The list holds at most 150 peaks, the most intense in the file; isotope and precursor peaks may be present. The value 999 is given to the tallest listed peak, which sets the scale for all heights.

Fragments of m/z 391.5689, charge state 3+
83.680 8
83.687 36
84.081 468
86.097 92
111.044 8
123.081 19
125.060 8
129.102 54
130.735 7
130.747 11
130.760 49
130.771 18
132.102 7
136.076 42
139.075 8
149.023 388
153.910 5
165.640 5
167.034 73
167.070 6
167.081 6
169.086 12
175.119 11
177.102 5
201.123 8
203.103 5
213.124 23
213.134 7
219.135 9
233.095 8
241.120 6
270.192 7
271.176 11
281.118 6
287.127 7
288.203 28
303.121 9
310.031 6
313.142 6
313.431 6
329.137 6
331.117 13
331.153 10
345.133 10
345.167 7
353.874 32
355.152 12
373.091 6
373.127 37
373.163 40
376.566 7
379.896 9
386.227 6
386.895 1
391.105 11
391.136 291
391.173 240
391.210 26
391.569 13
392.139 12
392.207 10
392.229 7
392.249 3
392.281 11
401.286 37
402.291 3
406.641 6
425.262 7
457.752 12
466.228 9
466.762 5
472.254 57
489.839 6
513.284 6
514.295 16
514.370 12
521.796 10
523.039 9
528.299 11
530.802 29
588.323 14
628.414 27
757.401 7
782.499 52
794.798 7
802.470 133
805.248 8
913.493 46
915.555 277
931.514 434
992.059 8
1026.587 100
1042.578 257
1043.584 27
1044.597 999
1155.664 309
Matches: {"KEMRNLIRL": "very strong"}
PTMs: none; Calculated monoisotopic mass: 1171.6859 Da; Mass error: -0.9 ppm; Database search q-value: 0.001; Organism: Homo sapiens; Residues whose order the peaks leave open: M3-R4
Explained peaks: 132.102 y1 | 288.203 y2 | 401.286 y3 | 514.370 y4 | 628.414 y5 | 915.555 y7 | 1044.597 y8 | 270.192 y2-18 | 271.176 y2-17 | 1026.587 y8-18 | 241.120 b2-17 | 391.569 precursor^3+ | 84.081 Imm-K-17 | 86.097 Imm-L/I | 402.291 y3 13C

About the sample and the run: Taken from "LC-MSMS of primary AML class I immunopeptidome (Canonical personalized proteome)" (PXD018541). The sample under study is from Homo sapiens. Recorded for this sample: material: leukemic blasts; clinical group: acute myeloid leukemia; extract: MHC class I peptides. No protease was added before measurement. These spectra were measured on Q Exactive HF.